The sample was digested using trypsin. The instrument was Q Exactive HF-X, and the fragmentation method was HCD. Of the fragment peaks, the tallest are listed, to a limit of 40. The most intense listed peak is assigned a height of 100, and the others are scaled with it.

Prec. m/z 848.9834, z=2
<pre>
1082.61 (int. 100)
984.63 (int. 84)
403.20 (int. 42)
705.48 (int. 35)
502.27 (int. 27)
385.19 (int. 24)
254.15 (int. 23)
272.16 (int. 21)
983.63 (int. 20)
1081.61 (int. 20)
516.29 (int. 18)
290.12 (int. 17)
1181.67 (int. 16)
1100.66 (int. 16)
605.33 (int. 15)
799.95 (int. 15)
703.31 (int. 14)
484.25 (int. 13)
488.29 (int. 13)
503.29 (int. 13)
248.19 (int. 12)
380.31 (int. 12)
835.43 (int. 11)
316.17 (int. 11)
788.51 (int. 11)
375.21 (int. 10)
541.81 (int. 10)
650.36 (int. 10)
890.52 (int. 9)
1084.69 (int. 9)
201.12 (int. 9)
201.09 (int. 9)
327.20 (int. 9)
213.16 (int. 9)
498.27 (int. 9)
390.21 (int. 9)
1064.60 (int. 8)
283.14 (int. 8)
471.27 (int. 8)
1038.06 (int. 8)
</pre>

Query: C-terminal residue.
Lysine, symbol K.

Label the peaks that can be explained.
{"1082.61": "y9", "984.63": "y9-H3PO4", "403.20": "b4", "705.48": "y6", "385.19": "b4-H2O", "254.15": "b3-H2O", "272.16": "b3", "516.29": "b5", "290.12": "internal SAM", "1181.67": "y10", "703.31": "internal PVT[Phospho]PEV", "488.29": "a5", "248.19": "y2", "380.31": "y3", "316.17": "internal AML", "788.51": "y7-H3PO4", "375.21": "a4", "541.81": "y9^2", "201.12": "b2", "213.16": "internal LV", "498.27": "b5-H2O", "1064.60": "y9-H2O"}

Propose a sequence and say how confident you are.
LSAMLVPVT[Phospho]PEVK[Label:2H(4)]PK[Label:2H(4)]
ID confidence: near certain, 99%

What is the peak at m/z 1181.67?
m/z 1181.67 represents y10, namely the last 10 residues (VPVTPEVKPK), charge 1+.

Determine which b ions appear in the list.
b2, b3, b4 and b5.

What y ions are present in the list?
y2, y3, y6, y9 and y10.